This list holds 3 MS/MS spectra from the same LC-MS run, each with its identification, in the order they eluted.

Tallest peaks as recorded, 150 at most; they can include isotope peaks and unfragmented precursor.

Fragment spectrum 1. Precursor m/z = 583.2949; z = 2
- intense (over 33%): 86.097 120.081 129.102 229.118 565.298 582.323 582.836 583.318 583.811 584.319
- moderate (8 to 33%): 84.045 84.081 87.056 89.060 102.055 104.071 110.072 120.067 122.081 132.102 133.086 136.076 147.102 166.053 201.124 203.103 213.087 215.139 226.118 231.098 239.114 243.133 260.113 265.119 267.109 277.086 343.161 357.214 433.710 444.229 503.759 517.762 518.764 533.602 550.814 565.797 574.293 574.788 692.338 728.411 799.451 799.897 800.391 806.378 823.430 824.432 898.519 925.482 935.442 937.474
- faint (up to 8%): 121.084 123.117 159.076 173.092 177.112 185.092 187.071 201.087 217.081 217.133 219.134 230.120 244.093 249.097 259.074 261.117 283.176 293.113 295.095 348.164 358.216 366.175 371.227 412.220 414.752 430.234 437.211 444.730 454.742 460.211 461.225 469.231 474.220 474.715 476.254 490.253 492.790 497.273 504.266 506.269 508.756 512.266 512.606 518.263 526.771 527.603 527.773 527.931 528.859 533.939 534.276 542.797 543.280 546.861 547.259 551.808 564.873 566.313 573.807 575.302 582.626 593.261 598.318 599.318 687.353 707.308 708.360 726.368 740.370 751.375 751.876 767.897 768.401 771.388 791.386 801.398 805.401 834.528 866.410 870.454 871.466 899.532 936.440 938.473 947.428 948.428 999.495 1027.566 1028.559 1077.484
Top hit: VENPQTHEVL
Match probability: 0.95
Mods: none
Order not shown by the fragments: V1-E2, P4-Q5, E8-V9
Ions assigned: 84.045 (imm(E-H2O)), 86.097 (imm(L/I)), 87.056 (imm(N)), 102.055 (imm(E)), 110.072 (imm(H)), 132.102 (y1), 201.124 (a2), 229.118 (b2), 230.120 (b2 isotope), 343.161 (b3), 366.175 (int. HEV), 412.220 (y7 2+), 497.273 (y4), 574.293 (precursor-H2O 2+), 574.788 (precursor-NH3 2+), 598.318 (y5), 692.338 (int. PQTHEV), 806.378 (b7), 823.430 (y7), 824.432 (y7 isotope), 937.474 (y8), 938.473 (y8 isotope)

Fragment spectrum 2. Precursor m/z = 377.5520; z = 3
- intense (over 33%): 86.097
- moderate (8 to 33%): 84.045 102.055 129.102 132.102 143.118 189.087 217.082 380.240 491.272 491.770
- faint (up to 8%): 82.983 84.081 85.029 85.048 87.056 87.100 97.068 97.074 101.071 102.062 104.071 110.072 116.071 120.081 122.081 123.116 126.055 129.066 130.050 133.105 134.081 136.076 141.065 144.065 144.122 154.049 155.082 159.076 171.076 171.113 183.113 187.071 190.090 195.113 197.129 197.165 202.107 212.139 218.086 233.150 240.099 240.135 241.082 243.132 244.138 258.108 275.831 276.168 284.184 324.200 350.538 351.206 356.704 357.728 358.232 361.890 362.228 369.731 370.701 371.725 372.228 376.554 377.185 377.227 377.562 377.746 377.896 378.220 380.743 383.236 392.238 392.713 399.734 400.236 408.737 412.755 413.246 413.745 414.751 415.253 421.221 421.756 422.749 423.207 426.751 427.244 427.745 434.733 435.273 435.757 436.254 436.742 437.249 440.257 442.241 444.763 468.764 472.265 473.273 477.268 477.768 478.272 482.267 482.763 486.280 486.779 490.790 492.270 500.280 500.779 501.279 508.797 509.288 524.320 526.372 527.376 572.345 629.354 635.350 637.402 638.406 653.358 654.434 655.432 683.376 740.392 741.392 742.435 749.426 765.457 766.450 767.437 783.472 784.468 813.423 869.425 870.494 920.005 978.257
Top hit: SEKKVGIQEL
Match probability: 0.98
Mods: none
Order not shown by the fragments: S1-E2, G6-I7
Ions assigned: 84.045 (imm(E-H2O)), 84.081 (imm(K-NH3)), 85.048 (imm(E-H2O) isotope), 86.097 (imm(L/I)), 87.100 (imm(L/I) isotope), 101.071 (imm(Q)), 102.055 (imm(E)), 132.102 (y1), 133.105 (y1 isotope), 143.118 (int. GI-CO), 144.122 (int. GI-CO isotope), 171.113 (int. GI), 189.087 (a2), 190.090 (a2 isotope), 217.082 (b2), 218.086 (b2 isotope), 240.099 (int. QE-H2O), 243.132 (y2-H2O), 244.138 (y2-H2O isotope), 258.108 (int. QE), 371.725 (b7 2+), 372.228 (b7 2+ isotope), 426.751 (b8-H2O 2+), 427.244 (b8-NH3 2+), 427.745 (b8-NH3 2+ isotope), 435.757 (b8 2+), 436.254 (b8 2+ isotope), 473.273 (b4), 491.272 (b9-H2O 2+), 491.770 (b9-H2O 2+ isotope), 492.270 (b9-H2O 2+ 2nd isotope), 500.280 (b9 2+), 500.779 (b9 2+ isotope), 501.279 (b9 2+ 2nd isotope), 572.345 (b5)

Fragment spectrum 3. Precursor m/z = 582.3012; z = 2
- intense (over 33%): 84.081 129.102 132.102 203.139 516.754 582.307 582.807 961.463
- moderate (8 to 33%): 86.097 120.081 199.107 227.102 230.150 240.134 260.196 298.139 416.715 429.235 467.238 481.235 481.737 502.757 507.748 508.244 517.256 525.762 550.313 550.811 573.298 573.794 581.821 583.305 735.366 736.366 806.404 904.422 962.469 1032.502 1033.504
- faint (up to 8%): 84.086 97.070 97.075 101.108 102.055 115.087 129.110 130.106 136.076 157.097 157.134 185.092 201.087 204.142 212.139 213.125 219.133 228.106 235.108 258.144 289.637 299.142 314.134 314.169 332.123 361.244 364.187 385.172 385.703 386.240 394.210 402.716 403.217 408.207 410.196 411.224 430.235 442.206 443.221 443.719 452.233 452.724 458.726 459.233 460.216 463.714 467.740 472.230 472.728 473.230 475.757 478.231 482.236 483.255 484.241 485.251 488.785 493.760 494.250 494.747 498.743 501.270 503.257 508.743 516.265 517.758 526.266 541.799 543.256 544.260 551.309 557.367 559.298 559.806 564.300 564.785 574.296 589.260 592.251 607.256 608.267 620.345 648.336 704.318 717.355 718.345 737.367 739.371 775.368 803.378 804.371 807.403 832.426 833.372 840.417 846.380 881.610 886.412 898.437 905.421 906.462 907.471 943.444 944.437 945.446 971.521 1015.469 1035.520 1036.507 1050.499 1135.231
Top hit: KEKDFSPEAL
Match probability: 0.99
Mods: none
Order not shown by the fragments: K1-E2
Ions assigned: 84.081 (imm(K-NH3)), 86.097 (imm(L/I)), 101.108 (a1), 102.055 (imm(E)), 120.081 (imm(F)), 132.102 (y1), 157.097 (int. SP-CO), 185.092 (int. SP), 199.107 (int. PE-CO), 201.087 (int. EA), 203.139 (y2), 204.142 (y2 isotope), 227.102 (int. PE), 228.106 (int. PE isotope), 230.150 (a2), 235.108 (int. FS), 240.134 (b2-H2O), 258.144 (b2), 298.139 (int. PEA), 299.142 (int. PEA isotope), 314.134 (int. SPE), 314.169 (y3-H2O), 385.172 (int. SPEA), 386.240 (b3), 411.224 (y4-H2O), 416.715 (b7 2+), 429.235 (y4), 430.235 (y4 isotope), 472.230 (b8-H2O 2+), 472.728 (b8-H2O 2+ isotope), 473.230 (b8-H2O 2+ 2nd isotope), 478.231 (int. KDFS), 481.235 (b8 2+), 481.737 (b8 2+ isotope), 482.236 (b8 2+ 2nd isotope), 483.255 (b4-H2O), 484.241 (b4-NH3), 501.270 (b4), 507.748 (b9-H2O 2+), 508.244 (b9-NH3 2+), 508.743 (b9-NH3 2+ isotope), 516.265 (y5), 516.754 (b9 2+), 517.256 (b9 2+ isotope), 517.758 (b9 2+ 2nd isotope), 573.298 (precursor-H2O 2+), 620.345 (a5), 648.336 (b5), 717.355 (b6-H2O), 718.345 (b6-NH3), 735.366 (b6), 736.366 (b6 isotope), 737.367 (b6 2nd isotope), 832.426 (b7), 906.462 (y8), 907.471 (y8 isotope), 943.444 (b8-H2O), 961.463 (b8), 962.469 (b8 isotope), 1015.469 (b9-NH3), 1032.502 (b9), 1033.504 (b9 isotope)

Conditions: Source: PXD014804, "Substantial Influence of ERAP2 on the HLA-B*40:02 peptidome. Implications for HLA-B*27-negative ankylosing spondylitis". The sample derives from Homo sapiens. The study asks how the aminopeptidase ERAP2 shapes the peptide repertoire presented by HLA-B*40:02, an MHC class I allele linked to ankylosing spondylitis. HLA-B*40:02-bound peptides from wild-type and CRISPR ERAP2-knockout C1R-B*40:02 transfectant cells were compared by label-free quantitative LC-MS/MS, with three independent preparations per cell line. HLA class I peptides immunopurified from 1x10^9 cells with W6/32 antibody, eluted with 1% TFA, 5 kDa filtered; Reprosil C18-Aqua capillary column, 180 min 7-40% acetonitrile gradient, Q Exactive Plus data-dependent MS/MS. Sample details: strain: HMy2.C1R transfected with HLA-B*40:02; material: B lymphoblastoid cells; extract: HLA class I-bound peptides (W6/32 immunoaffinity, acid elution). The peptides were measured without protease digestion. Precursor fragmentation: HCD.